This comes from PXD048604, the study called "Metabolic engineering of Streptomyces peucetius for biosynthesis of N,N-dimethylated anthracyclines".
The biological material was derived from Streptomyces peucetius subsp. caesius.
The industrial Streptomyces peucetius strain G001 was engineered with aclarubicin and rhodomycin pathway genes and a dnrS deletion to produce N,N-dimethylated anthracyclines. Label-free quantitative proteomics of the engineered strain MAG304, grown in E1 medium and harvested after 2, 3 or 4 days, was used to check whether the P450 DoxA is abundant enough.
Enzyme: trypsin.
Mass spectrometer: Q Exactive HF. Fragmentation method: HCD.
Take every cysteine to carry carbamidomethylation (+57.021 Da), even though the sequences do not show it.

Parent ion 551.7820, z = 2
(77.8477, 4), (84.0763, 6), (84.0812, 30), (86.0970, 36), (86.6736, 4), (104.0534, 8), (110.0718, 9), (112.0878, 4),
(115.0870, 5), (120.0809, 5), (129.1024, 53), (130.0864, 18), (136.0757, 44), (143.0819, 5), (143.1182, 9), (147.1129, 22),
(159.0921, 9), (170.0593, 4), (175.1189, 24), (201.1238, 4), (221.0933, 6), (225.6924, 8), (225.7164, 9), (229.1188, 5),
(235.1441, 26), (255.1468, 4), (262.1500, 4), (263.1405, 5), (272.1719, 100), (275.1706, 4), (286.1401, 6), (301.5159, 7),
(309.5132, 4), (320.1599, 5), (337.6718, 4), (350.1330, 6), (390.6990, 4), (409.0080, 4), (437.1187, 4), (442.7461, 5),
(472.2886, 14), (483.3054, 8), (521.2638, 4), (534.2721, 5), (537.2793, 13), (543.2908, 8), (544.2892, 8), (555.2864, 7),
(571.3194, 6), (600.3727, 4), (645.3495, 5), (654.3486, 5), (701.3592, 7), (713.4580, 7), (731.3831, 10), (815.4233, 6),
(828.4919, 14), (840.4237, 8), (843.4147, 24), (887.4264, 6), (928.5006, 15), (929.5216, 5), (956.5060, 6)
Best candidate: VYGEVAPDPR
Confidence in the match: near certain
Modifications: none | Calculated monoisotopic mass: 1101.5455 Da | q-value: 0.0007 | Order not shown by the fragments: V1-Y2, A6-D8
Marked peaks:
| m/z | ion |
|---|---|
| 112.0878 | imm R-NH3 |
| 136.0757 | imm Y |
| 175.1189 | y1 |
| 235.1441 | a2 |
| 255.1468 | y2-NH3 |
| 263.1405 | b2 |
| 272.1719 | y2 |
| 286.1401 | internal-GEV |
| 320.1599 | b3 |
| 350.1330 | internal-YGE |
| 537.2793 | y5-H2O |
| 555.2864 | y5 |
| 654.3486 | y6 |
| 840.4237 | y8 |